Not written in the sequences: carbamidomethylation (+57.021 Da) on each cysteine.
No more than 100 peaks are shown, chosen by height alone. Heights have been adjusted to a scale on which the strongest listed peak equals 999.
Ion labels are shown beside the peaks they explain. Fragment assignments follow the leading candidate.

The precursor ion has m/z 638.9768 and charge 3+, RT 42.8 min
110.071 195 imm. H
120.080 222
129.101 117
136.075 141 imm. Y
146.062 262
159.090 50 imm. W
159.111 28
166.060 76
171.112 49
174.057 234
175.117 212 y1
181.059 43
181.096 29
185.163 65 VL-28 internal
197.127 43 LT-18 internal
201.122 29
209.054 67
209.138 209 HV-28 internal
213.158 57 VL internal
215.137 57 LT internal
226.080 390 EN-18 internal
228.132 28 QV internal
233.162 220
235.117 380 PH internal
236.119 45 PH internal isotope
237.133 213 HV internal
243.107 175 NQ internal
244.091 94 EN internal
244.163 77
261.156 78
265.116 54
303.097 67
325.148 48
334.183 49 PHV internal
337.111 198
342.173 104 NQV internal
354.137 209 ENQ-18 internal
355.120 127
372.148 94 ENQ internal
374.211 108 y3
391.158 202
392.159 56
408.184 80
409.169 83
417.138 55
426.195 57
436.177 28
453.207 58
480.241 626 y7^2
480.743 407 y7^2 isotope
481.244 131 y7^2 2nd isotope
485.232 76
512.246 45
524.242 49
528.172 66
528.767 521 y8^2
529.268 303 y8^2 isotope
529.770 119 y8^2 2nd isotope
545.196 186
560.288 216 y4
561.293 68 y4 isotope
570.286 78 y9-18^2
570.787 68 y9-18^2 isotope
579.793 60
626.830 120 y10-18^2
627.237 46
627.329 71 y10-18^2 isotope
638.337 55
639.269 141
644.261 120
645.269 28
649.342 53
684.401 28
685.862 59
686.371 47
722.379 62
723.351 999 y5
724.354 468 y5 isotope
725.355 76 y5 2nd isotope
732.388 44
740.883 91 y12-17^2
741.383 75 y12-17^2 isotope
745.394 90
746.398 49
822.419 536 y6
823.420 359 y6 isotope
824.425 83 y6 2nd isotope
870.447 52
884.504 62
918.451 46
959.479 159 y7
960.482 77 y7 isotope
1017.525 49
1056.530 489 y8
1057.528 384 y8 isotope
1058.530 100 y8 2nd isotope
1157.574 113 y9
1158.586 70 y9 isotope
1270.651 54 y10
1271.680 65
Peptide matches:
1. (+43.01)-MENQVLTPHVYWAQR 99%
Modified residues: carbamylation on the N-terminus; Formula: C85H127N25O24S; Monoisotopic mass: 1913.9207 Da; Precursor mass error: -6.3 ppm; Explained intensity: 70%

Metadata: In terms of species, the sample is from Homo sapiens. The protease used was trypsin. The fragments were produced by HCD.